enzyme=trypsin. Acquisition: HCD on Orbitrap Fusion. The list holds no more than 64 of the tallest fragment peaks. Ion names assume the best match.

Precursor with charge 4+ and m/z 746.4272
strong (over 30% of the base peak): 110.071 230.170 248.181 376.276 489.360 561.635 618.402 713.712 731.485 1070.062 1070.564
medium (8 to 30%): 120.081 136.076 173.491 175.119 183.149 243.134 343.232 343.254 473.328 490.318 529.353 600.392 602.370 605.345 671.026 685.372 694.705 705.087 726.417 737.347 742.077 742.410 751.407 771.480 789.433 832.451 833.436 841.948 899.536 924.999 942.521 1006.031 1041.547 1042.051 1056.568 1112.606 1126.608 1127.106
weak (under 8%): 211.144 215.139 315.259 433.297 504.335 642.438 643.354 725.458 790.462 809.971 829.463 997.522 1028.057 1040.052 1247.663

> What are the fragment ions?
376.276 is y1 | 489.360 is y2 | 618.402 is y3 | 731.485 is y4 | 343.254 is b1 | 529.353 is b3 | 343.232 is b4^2 | 841.948 is b12^2 | 561.635 is b12^3 | 1006.031 is b16^2 | 671.026 is b16^3 | 1041.547 is b17^2 | 694.705 is b17^3 | 1070.062 is b18^2 | 713.712 is b18^3 | 1126.608 is b19^2 | 751.407 is b19^3 | 1247.663 is b21^2 | 600.392 is y3-H2O | 1028.057 is y17-NH3^2 | 833.436 is b12-NH3^2 | 997.522 is b16-NH3^2 | 315.259 is a1 | 215.139 is internal EL-CO | 243.134 is internal EL | 230.170 is whole tag | 1042.051 is b17^2 iso1 | 1070.564 is b18^2 iso1 | 1127.106 is b19^2 iso1

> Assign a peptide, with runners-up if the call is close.
(+229.16)-IVSRPEELREEDIGTGAGLLEIK(+229.16)
Assignment confidence: 99%
Runners-up: none in contention

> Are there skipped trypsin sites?
1 found, after R9.